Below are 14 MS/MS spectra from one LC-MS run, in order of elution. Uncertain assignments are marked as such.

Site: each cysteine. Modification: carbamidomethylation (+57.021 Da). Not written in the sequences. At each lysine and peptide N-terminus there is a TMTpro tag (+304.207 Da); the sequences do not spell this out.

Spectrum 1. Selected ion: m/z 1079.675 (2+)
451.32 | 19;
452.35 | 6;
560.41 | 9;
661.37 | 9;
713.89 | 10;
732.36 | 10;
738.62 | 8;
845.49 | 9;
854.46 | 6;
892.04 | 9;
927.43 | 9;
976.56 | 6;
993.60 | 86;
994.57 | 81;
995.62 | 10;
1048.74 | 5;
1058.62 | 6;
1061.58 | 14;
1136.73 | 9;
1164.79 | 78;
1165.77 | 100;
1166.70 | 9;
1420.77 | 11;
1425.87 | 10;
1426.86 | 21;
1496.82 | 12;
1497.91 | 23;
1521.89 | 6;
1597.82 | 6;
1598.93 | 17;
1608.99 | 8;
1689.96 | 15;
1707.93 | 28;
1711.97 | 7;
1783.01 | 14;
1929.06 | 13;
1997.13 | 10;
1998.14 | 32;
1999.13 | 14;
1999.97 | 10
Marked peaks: 993.60 y7 | 1164.79 b6 | 451.32 y1 | 1689.96 b12-NH3 | 1496.82 y9 | 1425.87 y8 | 713.89 y8^2 | 732.36 b5 | 892.04 y12^2 | 661.37 b4 | 560.41 b3 | 1136.73 a6 | 738.62 y4 | 1597.82 y10 | 976.56 y7-NH3 | 854.46 b12^2 | 452.35 y1 iso1
ID: AALTAKPSATSVK as its M+1 isotope
Confidence: near certain
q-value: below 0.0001; Stretches of unproven order: A2-L3, P7-A9, T10-V12

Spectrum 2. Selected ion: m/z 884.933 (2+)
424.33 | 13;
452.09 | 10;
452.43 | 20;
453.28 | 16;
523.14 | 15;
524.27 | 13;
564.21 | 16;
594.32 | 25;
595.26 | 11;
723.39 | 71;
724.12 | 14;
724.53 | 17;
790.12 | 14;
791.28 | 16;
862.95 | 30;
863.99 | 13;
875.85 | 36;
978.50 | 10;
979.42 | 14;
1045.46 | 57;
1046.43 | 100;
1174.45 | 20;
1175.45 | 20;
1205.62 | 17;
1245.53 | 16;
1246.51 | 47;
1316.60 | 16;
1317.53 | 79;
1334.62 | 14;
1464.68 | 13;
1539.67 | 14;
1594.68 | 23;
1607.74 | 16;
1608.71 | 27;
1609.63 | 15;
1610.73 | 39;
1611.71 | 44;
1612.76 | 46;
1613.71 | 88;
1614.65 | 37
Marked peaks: 723.39 b4 | 1045.46 y9 | 875.85 p-H2O^2 | 594.32 b3 | 1174.45 y10 | 452.43 b1 | 564.21 y4 | 1316.60 y12 | 1245.53 y11 | 523.14 y9^2 or b2 | 1464.68 b11 | 424.33 a1 | 595.26 b3 iso1 | 978.50 b7
ID: FAAEGPTPEEMER as its M+1 isotope
Confidence: near certain
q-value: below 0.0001; Stretches of unproven order: G5-T7, P8-E9, E10-M11, E12-R13

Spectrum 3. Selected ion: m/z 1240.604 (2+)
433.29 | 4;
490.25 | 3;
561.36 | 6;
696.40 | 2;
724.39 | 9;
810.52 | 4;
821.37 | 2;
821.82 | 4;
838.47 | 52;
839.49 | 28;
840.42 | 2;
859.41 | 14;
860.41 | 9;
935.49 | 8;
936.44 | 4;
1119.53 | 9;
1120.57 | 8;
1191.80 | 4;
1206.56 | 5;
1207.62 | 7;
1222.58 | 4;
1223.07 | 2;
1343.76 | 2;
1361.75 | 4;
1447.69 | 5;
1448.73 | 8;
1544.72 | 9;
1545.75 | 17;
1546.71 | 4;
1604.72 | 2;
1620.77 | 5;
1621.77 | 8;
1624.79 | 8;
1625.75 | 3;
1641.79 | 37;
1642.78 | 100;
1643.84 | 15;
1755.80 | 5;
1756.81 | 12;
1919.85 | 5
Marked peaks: 838.47 b5 | 1641.79 y16 | 839.49 b5 iso1 | 859.41 y8 | 1756.81 b15-H2O | 1544.72 y15 | 860.41 y8 iso1 | 1119.53 y10 | 724.39 b4 | 935.49 b6 | 1624.79 y16-NH3 | 561.36 b3 | 1206.56 y11 | 1620.77 b13 | 1755.80 y17 | 1447.69 y14 | 936.44 b6 iso1 | 810.52 a5 | 433.29 b1 | 1625.75 y16-NH3 iso1 | 490.25 b2 | 821.37 b5-NH3 | 1343.76 b11-NH3 | 696.40 a4
ID: QGAYNPPPGSSPYPGLECAGR as its M+1 isotope
Confidence: likely
Could also be: QGAYN(deam)PPPGSSPYPGLECAGR - long shot

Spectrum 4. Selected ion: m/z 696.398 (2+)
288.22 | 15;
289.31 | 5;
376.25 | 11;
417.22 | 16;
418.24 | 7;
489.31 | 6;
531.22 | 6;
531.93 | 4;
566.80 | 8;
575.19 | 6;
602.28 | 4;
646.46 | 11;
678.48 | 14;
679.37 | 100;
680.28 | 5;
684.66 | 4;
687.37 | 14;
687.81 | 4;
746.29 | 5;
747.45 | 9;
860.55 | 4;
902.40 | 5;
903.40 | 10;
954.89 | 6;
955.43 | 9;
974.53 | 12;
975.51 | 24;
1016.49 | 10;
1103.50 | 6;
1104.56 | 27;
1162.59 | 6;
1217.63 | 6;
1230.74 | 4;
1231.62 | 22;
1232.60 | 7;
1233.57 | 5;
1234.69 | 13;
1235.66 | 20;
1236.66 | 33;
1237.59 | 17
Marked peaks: 417.22 y3 | 288.22 y2 | 974.53 b7 | 376.25 b1 | 489.31 b2 | 1103.50 b8 | 746.29 b5 | 902.40 y8
ID: ALGAELDEIR as its M+1 isotope
Confidence: very likely
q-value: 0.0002; Stretches of unproven order: G3-E5, L6-D7, I9-R10

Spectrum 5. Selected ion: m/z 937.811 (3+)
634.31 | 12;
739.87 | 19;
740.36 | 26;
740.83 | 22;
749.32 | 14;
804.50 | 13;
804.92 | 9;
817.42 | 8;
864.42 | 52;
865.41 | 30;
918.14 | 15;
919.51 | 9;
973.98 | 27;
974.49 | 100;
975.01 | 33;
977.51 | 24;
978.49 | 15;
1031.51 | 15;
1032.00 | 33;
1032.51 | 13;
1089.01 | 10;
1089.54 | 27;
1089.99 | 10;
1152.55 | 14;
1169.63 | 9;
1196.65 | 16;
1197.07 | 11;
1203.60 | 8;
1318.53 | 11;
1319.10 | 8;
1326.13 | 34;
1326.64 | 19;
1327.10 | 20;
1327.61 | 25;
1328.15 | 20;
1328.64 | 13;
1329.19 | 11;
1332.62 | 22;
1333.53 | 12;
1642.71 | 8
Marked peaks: 974.49 y18^2 | 864.42 b5 | 1032.00 y19^2 | 865.41 b5 iso1 | 1089.54 y20^2 | 740.36 y14^2 | 977.51 b6 | 1332.62 b9 | 978.49 b6 iso1 | 1152.55 y11-NH3 | 749.32 b4 | 804.50 y15^2 | 634.31 b3 | 1333.53 b9 iso1 | 1318.53 b22^2 | 1169.63 y11 | 1203.60 b8
ID: DVDDDLPEEPVIPAQAVEGEGRR as its M+1 isotope
Confidence: very likely
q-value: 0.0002; Stretches of unproven order: D1-D3, P7-E8, P10-I12, P13-R22

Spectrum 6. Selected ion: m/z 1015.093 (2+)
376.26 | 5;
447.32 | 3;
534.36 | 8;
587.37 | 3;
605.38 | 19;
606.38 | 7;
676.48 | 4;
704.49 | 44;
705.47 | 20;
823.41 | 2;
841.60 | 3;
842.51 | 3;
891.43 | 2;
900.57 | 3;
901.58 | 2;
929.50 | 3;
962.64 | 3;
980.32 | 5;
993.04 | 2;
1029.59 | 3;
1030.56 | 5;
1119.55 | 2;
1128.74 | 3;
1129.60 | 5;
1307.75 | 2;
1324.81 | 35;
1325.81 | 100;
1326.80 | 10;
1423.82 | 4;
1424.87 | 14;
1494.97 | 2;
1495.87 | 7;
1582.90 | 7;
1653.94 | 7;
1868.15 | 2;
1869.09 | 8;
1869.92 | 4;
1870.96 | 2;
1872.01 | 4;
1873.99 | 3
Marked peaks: 704.49 b5 | 1324.81 y14 | 705.47 b5 iso1 | 605.38 b4 | 534.36 b3 | 606.38 b4 iso1 | 376.26 b1 | 1423.82 y15 | 676.48 a5 | 1128.74 y12 | 587.37 b4-H2O | 447.32 b2 | 900.57 b7 | 1029.59 y11 | 841.60 y9 | 1307.75 y14-NH3 | 823.41 y9-H2O | 901.58 b7 iso1 | 1494.97 y16
ID: AASAVPVVTSPAAVASAVR as its M+1 isotope
Confidence: very likely
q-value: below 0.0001; Stretches of unproven order: P6-V7, T9-S10, P11-R19

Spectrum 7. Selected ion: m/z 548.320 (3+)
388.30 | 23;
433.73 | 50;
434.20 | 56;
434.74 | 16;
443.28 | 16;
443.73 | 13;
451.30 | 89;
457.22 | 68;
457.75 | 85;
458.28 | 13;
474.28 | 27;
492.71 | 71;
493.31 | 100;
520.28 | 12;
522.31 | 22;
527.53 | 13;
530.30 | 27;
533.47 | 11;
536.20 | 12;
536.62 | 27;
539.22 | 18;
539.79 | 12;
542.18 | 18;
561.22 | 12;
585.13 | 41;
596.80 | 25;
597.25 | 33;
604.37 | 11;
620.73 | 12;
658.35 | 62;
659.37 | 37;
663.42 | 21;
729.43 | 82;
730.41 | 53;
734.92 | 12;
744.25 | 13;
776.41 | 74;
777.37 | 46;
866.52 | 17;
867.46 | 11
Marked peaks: 457.75 b5^2 | 729.43 y7 | 776.41 b4 | 492.71 b6^2 | 658.35 y6 | 434.20 y8^2 | 777.37 b4 iso1 | 585.13 b8^2 | 474.28 y4 | 663.42 b3 | 542.18 p-H2O^3 | 866.52 y8 | 867.46 y8 iso1
ID: AWTLHALAAVER as its M+1 isotope
Confidence: near certain
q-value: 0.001; Stretches of unproven order: A1-T3, L7-A8, A9-R12

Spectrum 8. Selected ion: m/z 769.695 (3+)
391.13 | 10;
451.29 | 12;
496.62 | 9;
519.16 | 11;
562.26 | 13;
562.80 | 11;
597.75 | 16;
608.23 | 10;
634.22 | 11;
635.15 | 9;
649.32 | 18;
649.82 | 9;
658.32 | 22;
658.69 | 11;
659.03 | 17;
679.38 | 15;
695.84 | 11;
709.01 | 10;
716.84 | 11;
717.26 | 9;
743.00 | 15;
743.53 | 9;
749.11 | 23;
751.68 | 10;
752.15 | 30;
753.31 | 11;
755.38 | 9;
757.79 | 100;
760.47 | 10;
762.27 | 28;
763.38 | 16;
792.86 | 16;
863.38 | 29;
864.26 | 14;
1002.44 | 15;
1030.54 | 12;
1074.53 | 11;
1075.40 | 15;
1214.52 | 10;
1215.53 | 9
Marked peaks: 863.38 y8 | 762.27 y7 | 658.32 b8^2 | 649.32 b8-H2O^2 | 763.38 y7 iso1 | 1002.44 b15^2 | 864.26 y8 iso1 | 519.16 y4 | 634.22 y5 | 1214.52 b7 | 391.13 y3 | 1215.53 b7 iso1 | 496.62 y9^2
ID: DWFSTCLTQTGADQSER as its M+1 isotope
Confidence: near certain
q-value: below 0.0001; Stretches of unproven order: D1-L7, G11-A12, E16-R17

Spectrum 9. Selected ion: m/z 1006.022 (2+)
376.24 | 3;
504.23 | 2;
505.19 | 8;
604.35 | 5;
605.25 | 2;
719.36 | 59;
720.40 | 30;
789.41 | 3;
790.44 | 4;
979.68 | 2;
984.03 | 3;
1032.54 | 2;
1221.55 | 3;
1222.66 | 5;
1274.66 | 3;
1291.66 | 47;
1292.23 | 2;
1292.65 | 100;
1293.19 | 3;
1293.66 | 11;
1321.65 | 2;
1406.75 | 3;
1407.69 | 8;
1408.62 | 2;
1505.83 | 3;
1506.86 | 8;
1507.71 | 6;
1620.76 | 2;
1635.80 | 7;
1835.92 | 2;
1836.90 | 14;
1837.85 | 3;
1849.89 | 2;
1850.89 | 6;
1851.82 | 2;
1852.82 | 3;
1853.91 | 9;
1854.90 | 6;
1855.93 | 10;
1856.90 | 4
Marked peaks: 719.36 b4 | 1291.66 y11 | 720.40 b4 iso1 | 505.19 b2 | 1506.86 b11 | 1507.71 b11 iso1 | 604.35 b3 | 789.41 y7 | 376.24 b1 | 1221.55 b8 | 1406.75 y12 | 1505.83 y13 | 1274.66 y11-NH3 | 1835.92 b14 | 504.23 y4 | 605.25 b3 iso1
ID: AEVDPYLEVGEITDR as its M+1 isotope
Confidence: near certain
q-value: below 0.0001; Stretches of unproven order: P5-E8, V9-E11, I12-D14

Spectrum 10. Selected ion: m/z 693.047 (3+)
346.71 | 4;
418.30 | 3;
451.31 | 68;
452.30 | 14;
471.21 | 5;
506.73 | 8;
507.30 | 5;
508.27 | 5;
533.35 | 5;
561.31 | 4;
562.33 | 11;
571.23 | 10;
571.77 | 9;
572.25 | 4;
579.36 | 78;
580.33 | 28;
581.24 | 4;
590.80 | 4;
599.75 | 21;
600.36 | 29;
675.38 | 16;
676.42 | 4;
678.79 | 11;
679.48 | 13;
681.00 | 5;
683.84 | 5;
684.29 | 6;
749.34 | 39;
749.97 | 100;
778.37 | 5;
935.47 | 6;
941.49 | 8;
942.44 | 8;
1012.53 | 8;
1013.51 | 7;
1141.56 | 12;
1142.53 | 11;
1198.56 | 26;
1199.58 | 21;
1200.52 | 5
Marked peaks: 579.36 y2 | 451.31 y1 | 749.34 b11^2 | 580.33 y2 iso1 | 1198.56 b9 | 599.75 b9^2 | 1199.58 b9 iso1 | 675.38 y3-NH3 | 452.30 y1 iso1 | 679.48 a4 | 1141.56 b8 | 562.33 y2-NH3 or b8-H2O^2 | 1142.53 b8 iso1 | 571.23 b8^2 | 941.49 b6 | 1012.53 b7 | 506.73 b7^2 | 935.47 y5 | 778.37 b5 | 471.21 b6^2 | 683.84 b10-H2O^2 | 346.71 y3^2 | 590.80 b9-H2O^2 | 561.31 y2-H2O | 418.30 b1
ID: LSSDAYAEGWLQK as its M+1 isotope
Confidence: near certain
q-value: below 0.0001; Stretches of unproven order: S2-A5

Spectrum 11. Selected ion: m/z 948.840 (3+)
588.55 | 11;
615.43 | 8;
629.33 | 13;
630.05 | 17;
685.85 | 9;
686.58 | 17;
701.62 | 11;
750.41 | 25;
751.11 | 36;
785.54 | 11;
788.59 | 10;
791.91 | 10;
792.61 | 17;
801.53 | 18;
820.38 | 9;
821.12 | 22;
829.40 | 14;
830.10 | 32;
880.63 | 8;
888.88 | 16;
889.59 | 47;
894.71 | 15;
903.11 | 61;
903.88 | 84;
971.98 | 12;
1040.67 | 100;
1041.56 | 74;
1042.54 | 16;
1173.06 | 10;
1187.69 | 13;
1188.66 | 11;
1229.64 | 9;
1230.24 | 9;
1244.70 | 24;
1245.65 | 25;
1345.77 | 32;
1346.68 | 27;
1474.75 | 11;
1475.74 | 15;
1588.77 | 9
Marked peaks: 1040.67 y10 | 1041.56 y10 iso1 | 903.11 b14^2 | 1345.77 y13 | 1346.68 y13 iso1 | 750.41 b11^2 | 1244.70 y12 | 829.40 b13^2 | 629.33 b9^2 or y17^3 | 1187.69 y11 | 971.98 y18^2 | 588.55 b3 | 1474.75 y14 | 1188.66 y11 iso1 | 701.62 b4 | 785.54 y7 | 1173.06 b20^2 | 788.59 b5 | 791.91 b12-H2O^2 | 1229.64 b21^2 or a9 | 685.85 b10^2
ID: ALVLSN(deam)GHCLETGFPSAGQVIVNR
Confidence: very likely
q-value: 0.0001; Stretches of unproven order: A1-V3, G7-L10, P15-A17, G18-V20, I21-R24

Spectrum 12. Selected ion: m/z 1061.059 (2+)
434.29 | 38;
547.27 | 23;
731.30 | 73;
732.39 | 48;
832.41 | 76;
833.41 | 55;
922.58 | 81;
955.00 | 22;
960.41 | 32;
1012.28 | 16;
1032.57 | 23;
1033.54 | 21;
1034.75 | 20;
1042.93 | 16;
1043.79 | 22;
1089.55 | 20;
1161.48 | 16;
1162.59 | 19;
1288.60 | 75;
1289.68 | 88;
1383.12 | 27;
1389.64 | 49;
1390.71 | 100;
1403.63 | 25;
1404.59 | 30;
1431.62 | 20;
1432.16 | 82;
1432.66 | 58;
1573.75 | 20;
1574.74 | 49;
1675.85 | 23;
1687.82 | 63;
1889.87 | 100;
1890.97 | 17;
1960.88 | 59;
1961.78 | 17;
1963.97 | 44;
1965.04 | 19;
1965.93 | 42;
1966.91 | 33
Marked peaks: 832.41 b5 | 1288.60 y12 | 731.30 y7 | 1389.64 b10 | 434.29 b1 | 1403.63 y13 | 547.27 b2 | 1032.57 b7 | 1573.75 y15 | 1161.48 b8
ID: ELGLDAEELDTALVDGR as its M+1 isotope
Confidence: very likely
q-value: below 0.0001; Stretches of unproven order: G3-L4, A6-E7, L9-D10, T11-R17

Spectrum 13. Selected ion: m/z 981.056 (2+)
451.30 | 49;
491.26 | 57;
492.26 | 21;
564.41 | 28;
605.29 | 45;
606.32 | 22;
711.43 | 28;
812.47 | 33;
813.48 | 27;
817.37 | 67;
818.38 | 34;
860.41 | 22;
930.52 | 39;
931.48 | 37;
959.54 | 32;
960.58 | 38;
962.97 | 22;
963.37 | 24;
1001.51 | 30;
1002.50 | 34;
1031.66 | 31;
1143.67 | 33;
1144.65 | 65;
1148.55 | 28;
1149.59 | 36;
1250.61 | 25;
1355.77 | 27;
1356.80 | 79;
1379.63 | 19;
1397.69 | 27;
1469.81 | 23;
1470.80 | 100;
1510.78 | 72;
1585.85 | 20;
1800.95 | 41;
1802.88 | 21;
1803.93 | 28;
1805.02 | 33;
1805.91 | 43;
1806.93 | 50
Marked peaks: 1470.80 y10 | 1510.78 b11 | 491.26 b2 | 451.30 y1 | 1149.59 b8 | 1002.50 b7 | 812.47 y4 | 1143.67 y7 | 959.54 y5 | 564.41 y2 | 711.43 y3 | 1397.69 b10 | 1355.77 y9 | 1250.61 b9 | 606.32 b3 | 492.26 b2 iso1 | 1585.85 y11 | 1379.63 b10-H2O
ID: ADN(deam)PDLAFTFIK
Confidence: likely
Could also be: ADNPDLAFTFIK as its M+1 isotope - long shot

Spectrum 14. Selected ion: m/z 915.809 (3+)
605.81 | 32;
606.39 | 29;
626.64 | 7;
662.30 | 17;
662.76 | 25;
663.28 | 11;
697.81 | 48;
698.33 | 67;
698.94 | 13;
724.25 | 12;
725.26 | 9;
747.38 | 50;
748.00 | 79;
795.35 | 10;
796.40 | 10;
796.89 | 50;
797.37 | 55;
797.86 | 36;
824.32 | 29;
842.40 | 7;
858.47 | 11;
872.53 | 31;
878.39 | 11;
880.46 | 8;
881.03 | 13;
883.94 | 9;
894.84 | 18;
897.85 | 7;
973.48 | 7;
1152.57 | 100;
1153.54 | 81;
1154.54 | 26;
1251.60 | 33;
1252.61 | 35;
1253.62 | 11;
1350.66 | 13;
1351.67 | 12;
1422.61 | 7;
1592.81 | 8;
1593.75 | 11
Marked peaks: 1152.57 y10 | 698.33 b11^2 | 797.37 b13^2 | 747.38 b12^2 | 1251.60 y11 | 605.81 b9^2 | 662.30 b10^2 | 1350.66 y12 | 1351.67 y12 iso1 | 724.25 y6 | 796.40 y15^2 | 795.35 y7 | 1592.81 b13 | 626.64 y11^2
ID: SNLGM(ox)AMQGLAVVPLFAGYDVDR as its M+1 isotope
Confidence: toss-up
Could also be: SNLGMAM(ox)QGLAVVPLFAGYDVDR as its M+1 isotope - long shot

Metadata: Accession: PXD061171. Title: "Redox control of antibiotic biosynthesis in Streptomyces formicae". The biological source of the sample is Streptomyces formicae. Sample details: material: whole-cell biomass; medium: SFM agar; time: 5 days growth. enzyme=trypsin. Spectra were recorded on Orbitrap Eclipse using CID fragmentation. The fragment scans are low resolution (about ±0.5 m/z).